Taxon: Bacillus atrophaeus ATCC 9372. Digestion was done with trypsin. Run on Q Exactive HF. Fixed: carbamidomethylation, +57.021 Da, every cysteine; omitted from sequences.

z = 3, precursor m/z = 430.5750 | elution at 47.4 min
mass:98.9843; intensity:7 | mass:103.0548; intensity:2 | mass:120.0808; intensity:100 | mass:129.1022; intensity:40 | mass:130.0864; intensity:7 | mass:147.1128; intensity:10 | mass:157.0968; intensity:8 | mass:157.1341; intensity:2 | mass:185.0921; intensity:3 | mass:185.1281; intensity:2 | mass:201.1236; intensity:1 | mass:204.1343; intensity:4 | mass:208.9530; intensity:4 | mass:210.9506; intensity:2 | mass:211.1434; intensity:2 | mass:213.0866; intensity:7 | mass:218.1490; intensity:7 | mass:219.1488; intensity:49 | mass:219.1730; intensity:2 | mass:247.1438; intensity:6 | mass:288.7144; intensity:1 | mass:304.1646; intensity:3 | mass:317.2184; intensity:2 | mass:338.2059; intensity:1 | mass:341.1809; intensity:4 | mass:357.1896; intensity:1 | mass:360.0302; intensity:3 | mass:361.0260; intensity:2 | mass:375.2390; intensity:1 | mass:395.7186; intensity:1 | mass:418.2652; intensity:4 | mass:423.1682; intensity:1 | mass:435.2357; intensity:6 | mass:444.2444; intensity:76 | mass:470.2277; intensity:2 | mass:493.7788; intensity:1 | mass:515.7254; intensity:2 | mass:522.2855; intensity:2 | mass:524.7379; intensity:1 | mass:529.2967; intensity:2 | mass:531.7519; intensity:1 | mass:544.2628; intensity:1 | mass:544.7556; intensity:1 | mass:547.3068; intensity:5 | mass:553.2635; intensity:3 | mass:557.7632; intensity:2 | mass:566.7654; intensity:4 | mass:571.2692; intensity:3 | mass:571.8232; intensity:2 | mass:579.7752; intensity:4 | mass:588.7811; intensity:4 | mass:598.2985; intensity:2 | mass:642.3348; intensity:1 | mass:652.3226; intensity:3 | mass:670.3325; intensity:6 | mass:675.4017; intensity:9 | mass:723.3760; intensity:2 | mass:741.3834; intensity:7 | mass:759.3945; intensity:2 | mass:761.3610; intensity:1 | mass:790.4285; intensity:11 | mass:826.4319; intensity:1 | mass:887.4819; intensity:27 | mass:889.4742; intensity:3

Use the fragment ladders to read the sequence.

Precursor: m/z 430.5750; charge: 3+; neutral mass: 1288.703 Da.

In the y series, reading runs from the C-terminus and begins at water plus a proton (19.018):
y1 147.1128: +128.0950 = K
y2 218.1490: +71.0362 = A
y3 317.2184: +99.0694 = V
y4 418.2652: +101.0468 = T
y5 547.3068: +129.0416 = E
y6 675.4017: +128.0949 = K
y7 790.4285: +115.0268 = D
y8 887.4819: +97.0534 = P
Step from the last y ion to MH+: 402.23 = unidentified residues

b series read N-terminus first; origin at a proton (1.007):
b2 247.1438: +246.1365 = a gap (could be F + V, in either order)
b3 304.1646: +57.0208 = G

Joining the ladders at b 304.1646 and y 887.4819: 99.07 = V

Sequence with mass gaps: [246.1365]GVPDKETVAK.

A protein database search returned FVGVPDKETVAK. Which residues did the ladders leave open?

- FV: calculated 246.137, observed 246.1365
Total: 1288.703 Da calculated, 1288.703 Da from the precursor.

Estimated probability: 99%
Identified fragments:
y1 +K 147.1128
y2 +A 218.1490
y3 +V 317.2184
y4 +T 418.2652
y5 +E 547.3068
y6 +K 675.4017
y6++ 338.2059
y7 +D 790.4285
y7++ 395.7186
y8 +P 887.4819
y8++ 444.2444
y9++ +V 493.7788
y10++ +G 522.2855
y11++ +V 571.8232
b2 +FV 247.1438
b3 +G 304.1646
y1-H2O 129.1022
y1-NH3 130.0864
y2-NH3 201.1236
y5-H2O 529.2967
y8-H2O++ 435.2357
a2 219.1488
int(VG) 157.0968
int(PD-CO) 185.0921
int(PD) 213.0866
int(PDK) 341.1809
int(PDKET) 571.2692
Imm-F 120.0808